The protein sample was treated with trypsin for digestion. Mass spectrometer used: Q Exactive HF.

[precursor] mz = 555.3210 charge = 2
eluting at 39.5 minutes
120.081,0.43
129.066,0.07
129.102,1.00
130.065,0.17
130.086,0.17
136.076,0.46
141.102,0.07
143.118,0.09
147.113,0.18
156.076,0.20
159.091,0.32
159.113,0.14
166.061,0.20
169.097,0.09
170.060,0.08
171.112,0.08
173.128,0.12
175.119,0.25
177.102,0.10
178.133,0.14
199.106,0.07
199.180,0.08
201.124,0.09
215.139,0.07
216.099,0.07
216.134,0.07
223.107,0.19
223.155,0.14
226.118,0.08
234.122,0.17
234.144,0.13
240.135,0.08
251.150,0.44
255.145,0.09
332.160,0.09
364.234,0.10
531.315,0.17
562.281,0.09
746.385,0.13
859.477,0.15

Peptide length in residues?
10 residues in total.

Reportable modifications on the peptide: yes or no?
No, none to report.

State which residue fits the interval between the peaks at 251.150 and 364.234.
Between the peaks lies a gap of 113.084, matching leucine or isoleucine (L/I), for which the residue mass is 113.084.

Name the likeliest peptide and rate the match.
LHLTNPSLSK
Reliability: 99%
Could also be: none found

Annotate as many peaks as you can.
{"y1-H2O": 129.102, "y1-NH3": 130.086, "y1": 147.113, "y2-H2O": 216.134, "a2": 223.155, "y2": 234.144, "b2": 251.150, "b3": 364.234, "y5": 531.315, "b7-NH3": 746.385}

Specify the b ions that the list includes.
b2 and b3.

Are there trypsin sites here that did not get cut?
It has none.